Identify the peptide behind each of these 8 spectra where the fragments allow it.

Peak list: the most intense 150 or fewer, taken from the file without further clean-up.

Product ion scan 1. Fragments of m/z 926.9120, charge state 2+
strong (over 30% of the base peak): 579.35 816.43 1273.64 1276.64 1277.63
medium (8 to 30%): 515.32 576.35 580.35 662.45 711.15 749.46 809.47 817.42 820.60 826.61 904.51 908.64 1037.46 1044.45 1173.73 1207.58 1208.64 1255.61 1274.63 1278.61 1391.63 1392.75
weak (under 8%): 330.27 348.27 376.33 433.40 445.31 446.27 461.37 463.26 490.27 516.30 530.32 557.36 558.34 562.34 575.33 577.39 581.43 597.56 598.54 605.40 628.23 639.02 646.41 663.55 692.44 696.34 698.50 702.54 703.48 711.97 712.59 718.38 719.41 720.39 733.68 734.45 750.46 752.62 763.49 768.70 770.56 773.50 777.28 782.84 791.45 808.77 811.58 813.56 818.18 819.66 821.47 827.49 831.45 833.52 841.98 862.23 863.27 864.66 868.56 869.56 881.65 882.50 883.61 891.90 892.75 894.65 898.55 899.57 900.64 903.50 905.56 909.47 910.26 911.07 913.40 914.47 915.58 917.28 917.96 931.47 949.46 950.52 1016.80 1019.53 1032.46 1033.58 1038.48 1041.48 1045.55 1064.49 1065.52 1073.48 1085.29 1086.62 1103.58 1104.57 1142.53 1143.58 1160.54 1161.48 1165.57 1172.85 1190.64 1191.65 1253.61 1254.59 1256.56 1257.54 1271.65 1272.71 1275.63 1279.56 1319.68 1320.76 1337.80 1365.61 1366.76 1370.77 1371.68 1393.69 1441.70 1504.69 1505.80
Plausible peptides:
1. GLMDASAYLDPNDWER (confident)
Calculated monoisotopic mass: 1851.8098 Da
Cleavages seen: 7 of 15
Residues the ladder does not order: G1-A5, P11-D13, W14-R16
Fragment ions: y3+ (490.27), y6+ (816.43), y7+ (931.47), y8+ (1044.45), y9+ (1207.58), y10+ (1278.61), y11+ (1365.61), b6+ (575.33), b7+ (646.41), b8+ (809.47), b10+ (1037.46), y7-H2O+ (913.40), b6-H2O+ (557.36), b7-H2O+ (628.23), b8-H2O+ (791.45), b9-H2O+ (904.51), b10-H2O+ (1019.53), y6+ isotope (817.42), b9-H2O+ isotope (905.56), b10+ isotope (1038.48), y8+ isotope (1045.55), y9+ isotope (1208.64), y10+ isotope (1279.56), y11+ isotope (1366.76)

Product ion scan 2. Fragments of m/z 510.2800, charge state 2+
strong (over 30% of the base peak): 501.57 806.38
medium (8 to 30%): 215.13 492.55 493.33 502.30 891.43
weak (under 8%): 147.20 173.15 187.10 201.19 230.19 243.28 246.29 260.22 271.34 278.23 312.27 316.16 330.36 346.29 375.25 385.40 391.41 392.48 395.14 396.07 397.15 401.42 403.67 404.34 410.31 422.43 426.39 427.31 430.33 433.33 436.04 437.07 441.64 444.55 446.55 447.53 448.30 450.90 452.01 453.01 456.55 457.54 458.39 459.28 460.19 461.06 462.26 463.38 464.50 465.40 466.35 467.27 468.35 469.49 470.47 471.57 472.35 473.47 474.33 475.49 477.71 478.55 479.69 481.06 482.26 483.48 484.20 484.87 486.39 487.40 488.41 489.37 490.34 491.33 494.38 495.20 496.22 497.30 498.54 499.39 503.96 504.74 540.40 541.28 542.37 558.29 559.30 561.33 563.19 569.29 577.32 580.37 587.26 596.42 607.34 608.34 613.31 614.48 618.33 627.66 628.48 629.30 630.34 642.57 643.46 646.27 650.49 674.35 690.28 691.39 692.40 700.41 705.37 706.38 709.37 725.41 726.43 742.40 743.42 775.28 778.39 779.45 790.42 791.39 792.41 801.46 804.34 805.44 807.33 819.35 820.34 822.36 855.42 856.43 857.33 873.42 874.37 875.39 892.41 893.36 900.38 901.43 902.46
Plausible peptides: no reliable match

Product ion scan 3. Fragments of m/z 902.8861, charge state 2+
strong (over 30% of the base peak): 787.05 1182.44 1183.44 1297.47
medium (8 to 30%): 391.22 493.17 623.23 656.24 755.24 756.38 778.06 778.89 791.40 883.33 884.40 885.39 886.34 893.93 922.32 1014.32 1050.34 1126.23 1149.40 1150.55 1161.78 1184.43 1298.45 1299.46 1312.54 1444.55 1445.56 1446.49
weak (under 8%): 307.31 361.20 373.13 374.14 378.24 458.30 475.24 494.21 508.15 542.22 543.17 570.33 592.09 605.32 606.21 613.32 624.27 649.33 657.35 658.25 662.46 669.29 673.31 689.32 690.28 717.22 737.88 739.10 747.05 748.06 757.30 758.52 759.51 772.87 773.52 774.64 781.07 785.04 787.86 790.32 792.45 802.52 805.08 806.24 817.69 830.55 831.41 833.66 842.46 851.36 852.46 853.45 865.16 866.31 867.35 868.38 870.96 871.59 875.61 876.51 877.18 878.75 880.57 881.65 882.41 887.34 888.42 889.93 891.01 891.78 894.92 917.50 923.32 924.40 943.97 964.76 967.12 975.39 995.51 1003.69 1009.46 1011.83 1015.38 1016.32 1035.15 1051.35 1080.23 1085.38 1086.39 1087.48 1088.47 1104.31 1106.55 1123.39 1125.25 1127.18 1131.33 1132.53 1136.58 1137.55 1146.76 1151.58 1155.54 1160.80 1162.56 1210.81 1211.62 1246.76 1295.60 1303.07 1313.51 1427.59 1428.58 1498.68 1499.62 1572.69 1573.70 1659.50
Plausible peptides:
1. TMQFDPAMQVYDAC(cam)K (confident)
Calculated monoisotopic mass: 1803.7630 Da
Cleavages seen: 11 of 14
Residues the ladder does not order: T1-M2, A13-K15
Fragment ions: y3+ (378.24), y4+ (493.17), y5+ (656.24), y6+ (755.24), y7+ (883.33), y8+ (1014.32), y9+ (1085.38), y10+ (1182.44), y11+ (1297.47), y12+ (1444.55), y13+ (1572.69), y13++ (787.05), b4+ (508.15), b5+ (623.23), b7+ (791.40), b8+ (922.32), b9+ (1050.34), b10+ (1149.40), b11+ (1312.54), y7-NH3+ (866.31), precursor-H2O++ (893.93), y4+ isotope (494.21), b5+ isotope (624.27), y5+ isotope (657.35), y6+ isotope (756.38), b7+ isotope (792.45), b8+ isotope (923.32), y8+ isotope (1015.38), b9+ isotope (1051.35), y9+ isotope (1086.39), b10+ isotope (1150.55), y10+ isotope (1183.44), y11+ isotope (1298.45), b11+ isotope (1313.51), y12+ isotope (1445.56), y13+ isotope (1573.70)

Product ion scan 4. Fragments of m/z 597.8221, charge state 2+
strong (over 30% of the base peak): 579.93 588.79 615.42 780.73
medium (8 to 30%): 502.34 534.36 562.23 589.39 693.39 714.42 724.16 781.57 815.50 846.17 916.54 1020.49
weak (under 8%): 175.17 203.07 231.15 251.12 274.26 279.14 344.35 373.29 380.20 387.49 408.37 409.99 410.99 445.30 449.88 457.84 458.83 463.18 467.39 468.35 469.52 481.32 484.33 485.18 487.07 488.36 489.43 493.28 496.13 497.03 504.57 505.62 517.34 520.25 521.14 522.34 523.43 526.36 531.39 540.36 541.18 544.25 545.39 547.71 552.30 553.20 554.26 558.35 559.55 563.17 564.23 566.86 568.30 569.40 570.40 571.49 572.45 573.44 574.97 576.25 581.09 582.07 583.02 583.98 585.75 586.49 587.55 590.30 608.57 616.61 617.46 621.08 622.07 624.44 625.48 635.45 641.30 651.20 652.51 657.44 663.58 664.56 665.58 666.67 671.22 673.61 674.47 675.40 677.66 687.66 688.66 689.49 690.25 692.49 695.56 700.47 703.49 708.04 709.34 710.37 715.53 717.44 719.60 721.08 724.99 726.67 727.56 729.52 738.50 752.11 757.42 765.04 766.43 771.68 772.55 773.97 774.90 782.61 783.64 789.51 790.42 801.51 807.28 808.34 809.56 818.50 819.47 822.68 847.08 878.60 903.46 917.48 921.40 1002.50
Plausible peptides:
1. DYTTVLDLVR (confident)
Calculated monoisotopic mass: 1193.6292 Da
Cleavages seen: 8 of 9
Residues the ladder does not order: D1-Y2
Fragment ions: y2+ (274.26), y4+ (502.34), y5+ (615.42), y6+ (714.42), y7+ (815.50), y8+ (916.54), b2+ (279.14), b3+ (380.20), b6+ (693.39), b7+ (808.34), b8+ (921.40), b9+ (1020.49), b4-H2O+ (463.18), b5-H2O+ (562.23), b6-H2O+ (675.40), b9-H2O+ (1002.50), a2+ (251.12), precursor-H2O++ (588.79), b5-H2O+ isotope (563.17), y5+ isotope (616.61), y6+ isotope (715.53), y8+ isotope (917.48)

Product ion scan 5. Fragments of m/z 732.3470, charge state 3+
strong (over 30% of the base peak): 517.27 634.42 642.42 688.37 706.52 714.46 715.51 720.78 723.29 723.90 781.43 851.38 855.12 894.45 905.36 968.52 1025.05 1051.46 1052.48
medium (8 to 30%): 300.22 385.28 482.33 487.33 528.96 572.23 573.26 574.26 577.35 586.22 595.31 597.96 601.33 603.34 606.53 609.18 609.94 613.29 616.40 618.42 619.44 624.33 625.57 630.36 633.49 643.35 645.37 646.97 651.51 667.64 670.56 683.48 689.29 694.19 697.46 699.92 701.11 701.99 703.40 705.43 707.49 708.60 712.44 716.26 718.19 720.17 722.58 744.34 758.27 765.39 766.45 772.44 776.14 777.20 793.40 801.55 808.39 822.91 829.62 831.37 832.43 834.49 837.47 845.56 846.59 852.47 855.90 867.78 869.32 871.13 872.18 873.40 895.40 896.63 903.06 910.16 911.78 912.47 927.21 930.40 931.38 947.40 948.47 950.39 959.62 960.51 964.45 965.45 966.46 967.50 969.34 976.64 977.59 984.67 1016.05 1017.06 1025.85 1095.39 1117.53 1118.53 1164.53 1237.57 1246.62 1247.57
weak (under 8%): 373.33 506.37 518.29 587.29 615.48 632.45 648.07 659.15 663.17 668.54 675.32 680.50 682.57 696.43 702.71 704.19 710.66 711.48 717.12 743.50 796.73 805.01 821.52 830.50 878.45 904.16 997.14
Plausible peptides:
1. NSTHPTSTTESSAEMFNILK (confident)
Calculated monoisotopic mass: 2194.0212 Da
Cleavages seen: 10 of 19
Protein: Peroxisomal multifunctional enzyme type 2 (CGI_10024801, K1RF31)
Residues the ladder does not order: N1-H4, P5-S11
Fragment ions: y3+ (373.33), y4+ (487.33), y5+ (634.42), y6+ (765.39), y7+ (894.45), y8+ (965.45), y9+ (1052.48), y16++ (878.45), b11++ (572.23), b15++ (781.43), b16++ (855.12), b18++ (968.52), b19++ (1025.05), b13-H2O++ (642.42), y6+ isotope (766.45), y7+ isotope (895.40), y8+ isotope (966.46)

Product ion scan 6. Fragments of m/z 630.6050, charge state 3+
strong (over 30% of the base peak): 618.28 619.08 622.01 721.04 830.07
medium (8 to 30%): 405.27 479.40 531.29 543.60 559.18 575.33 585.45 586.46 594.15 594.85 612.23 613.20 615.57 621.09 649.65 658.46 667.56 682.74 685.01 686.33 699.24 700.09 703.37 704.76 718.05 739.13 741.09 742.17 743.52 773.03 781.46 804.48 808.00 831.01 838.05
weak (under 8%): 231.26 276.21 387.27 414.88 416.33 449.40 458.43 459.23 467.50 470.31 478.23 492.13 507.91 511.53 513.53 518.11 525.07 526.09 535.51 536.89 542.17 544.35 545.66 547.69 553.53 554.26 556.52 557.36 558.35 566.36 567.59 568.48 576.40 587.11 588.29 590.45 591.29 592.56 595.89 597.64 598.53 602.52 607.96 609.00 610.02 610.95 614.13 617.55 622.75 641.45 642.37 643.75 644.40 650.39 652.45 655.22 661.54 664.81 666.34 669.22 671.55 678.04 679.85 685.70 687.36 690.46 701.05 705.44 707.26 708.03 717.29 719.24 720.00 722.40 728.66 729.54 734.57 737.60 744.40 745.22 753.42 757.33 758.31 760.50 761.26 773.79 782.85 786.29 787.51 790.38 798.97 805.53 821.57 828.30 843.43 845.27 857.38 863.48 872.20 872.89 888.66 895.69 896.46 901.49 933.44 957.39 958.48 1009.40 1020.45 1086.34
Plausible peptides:
1. DDHYPEAEETQGLEEK (confident)
Calculated monoisotopic mass: 1888.7963 Da
Cleavages seen: 10 of 15
Residues the ladder does not order: H3-Y4, P5-E6, G12-L13, E15-K16
Fragment ions: y2+ (276.21), y3+ (405.27), y5+ (575.33), y6+ (703.37), y7+ (804.48), y8+ (933.44), y14++ (830.07), b4+ (531.29), b6+ (757.33), b7+ (828.30), b8+ (957.39), b8++ (479.40), b9+ (1086.34), b9++ (543.60), b10++ (594.15), b11++ (658.46), b13++ (743.52), b14++ (808.00), y6-NH3+ (686.33), b10-H2O++ (585.45), y5+ isotope (576.40), y6-NH3+ isotope (687.36), y7+ isotope (805.53), b8+ isotope (958.48)

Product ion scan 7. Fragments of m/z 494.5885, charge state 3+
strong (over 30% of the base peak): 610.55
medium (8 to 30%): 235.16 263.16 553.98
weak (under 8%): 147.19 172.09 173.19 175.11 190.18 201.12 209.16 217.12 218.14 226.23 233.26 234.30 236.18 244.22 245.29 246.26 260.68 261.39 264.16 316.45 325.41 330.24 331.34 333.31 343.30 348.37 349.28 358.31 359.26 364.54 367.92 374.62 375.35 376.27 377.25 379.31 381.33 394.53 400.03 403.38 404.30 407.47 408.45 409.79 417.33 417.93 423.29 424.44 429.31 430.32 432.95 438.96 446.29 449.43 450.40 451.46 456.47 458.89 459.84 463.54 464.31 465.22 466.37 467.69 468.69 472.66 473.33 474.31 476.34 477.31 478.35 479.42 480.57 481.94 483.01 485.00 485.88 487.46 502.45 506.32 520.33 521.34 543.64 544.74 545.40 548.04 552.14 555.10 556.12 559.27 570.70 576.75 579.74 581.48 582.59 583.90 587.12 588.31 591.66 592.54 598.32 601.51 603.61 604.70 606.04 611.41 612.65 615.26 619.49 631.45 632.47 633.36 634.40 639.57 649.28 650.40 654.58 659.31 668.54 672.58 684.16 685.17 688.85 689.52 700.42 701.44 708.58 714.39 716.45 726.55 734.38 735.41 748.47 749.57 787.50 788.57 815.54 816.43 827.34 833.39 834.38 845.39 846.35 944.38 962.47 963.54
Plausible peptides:
1. DFLDDKVEPYLK (probable)
Calculated monoisotopic mass: 1480.7450 Da
Cleavages seen: 3 of 11
Residues the ladder does not order: D1-F2, D4-E8, P9-K12
Fragment ions: y4+ (520.33), y9++ (553.98), y10++ (610.55), b2+ (263.16), b3+ (376.27), b8++ (481.94), a2+ (235.16), b3+ isotope (377.25), y4+ isotope (521.34)

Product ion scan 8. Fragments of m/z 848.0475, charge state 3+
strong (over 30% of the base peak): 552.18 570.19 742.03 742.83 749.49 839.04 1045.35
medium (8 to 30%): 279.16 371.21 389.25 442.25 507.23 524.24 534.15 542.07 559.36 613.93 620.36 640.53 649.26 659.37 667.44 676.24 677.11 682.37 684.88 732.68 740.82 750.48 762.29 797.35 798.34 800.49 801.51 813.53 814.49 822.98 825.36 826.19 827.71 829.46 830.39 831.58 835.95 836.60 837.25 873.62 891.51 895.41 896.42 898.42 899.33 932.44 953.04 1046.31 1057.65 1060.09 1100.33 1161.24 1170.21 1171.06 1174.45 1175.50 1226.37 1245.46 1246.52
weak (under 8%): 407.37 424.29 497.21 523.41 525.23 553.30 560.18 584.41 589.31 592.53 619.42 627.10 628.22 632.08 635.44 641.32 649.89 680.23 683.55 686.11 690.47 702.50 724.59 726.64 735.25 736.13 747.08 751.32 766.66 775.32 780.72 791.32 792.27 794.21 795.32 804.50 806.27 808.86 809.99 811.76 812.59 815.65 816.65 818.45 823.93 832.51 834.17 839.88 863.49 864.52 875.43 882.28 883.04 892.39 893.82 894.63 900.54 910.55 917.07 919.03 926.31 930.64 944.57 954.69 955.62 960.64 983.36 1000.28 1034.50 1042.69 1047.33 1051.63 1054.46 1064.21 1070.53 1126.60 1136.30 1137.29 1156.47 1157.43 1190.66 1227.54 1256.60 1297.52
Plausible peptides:
1. LRENAGDEGQNLAEFTDEEGYGK (confident)
Calculated monoisotopic mass: 2541.1256 Da
Cleavages seen: 10 of 22
Protein: Splicing factor 3A subunit 3 (CGI_10008811, K1PKA2)
Residues the ladder does not order: L1-E8, G9-Q10, N11-L12, G20-Y21, G22-K23
Fragment ions: y4+ (424.29), y6+ (682.37), y7+ (797.35), y8+ (898.42), y9+ (1045.35), y10+ (1174.45), y11+ (1245.46), y15++ (829.46), b10+ (1070.53), b12+ (1297.52), b12++ (649.26), b13++ (684.88), b14++ (749.49), b15++ (822.98), b16++ (873.62), b19++ (1060.09), b21++ (1170.21), a3+ (371.21), y7+ isotope (798.34), y8+ isotope (899.33), y9+ isotope (1046.31), y10+ isotope (1175.50), y11+ isotope (1246.52)

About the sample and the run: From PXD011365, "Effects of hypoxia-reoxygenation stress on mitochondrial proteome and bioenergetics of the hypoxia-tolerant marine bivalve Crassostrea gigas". Derived from Magallana gigas. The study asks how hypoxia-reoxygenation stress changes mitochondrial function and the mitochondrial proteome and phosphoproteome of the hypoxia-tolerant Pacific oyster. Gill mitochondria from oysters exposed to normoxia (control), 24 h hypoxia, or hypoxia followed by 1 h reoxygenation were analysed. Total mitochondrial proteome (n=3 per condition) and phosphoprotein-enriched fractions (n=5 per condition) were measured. Enzymatic digestion was performed using trypsin. Fragment m/z values are accurate only to about 0.5.